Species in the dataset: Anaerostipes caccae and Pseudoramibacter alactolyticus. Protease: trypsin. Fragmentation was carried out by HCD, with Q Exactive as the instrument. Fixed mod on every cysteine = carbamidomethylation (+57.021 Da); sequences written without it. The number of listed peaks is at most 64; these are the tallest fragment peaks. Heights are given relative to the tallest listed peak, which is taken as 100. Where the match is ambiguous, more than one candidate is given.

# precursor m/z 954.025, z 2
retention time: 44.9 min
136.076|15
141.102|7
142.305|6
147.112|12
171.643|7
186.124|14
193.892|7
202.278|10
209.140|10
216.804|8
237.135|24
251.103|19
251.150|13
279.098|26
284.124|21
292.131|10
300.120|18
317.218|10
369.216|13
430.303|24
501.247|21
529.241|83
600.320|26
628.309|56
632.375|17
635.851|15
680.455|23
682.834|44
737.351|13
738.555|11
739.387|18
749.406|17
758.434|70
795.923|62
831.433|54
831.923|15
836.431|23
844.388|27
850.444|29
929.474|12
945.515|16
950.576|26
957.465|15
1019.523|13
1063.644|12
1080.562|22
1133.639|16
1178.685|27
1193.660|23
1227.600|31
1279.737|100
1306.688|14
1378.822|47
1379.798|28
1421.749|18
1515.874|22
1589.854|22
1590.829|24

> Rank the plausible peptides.
DYIHVTDLAQAHILAVK (confidence 0.99)

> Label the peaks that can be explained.
147.112 = y1 | 317.218 = y3 | 430.303 = y4 | 680.455 = y6 | 950.576 = y9 | 1063.644 = y10 | 1178.685 = y11 | 1279.737 = y12 | 1378.822 = y13 | 1515.874 = y14 | 758.434 = y14++ | 279.098 = b2 | 529.241 = b4 | 628.309 = b5 | 844.388 = b7 | 957.465 = b8 | 1227.600 = b11 | 682.834 = b12++ | 739.387 = b13++ | 1590.829 = b14 | 795.923 = b14++ | 831.433 = b15++ | 251.103 = a2 | 501.247 = a4 | 929.474 = a8 | 945.515 = precursor-NH3++ | 209.140 = HV-CO internal | 237.135 = HV internal | 251.150 = IH internal | 136.076 = Y immonium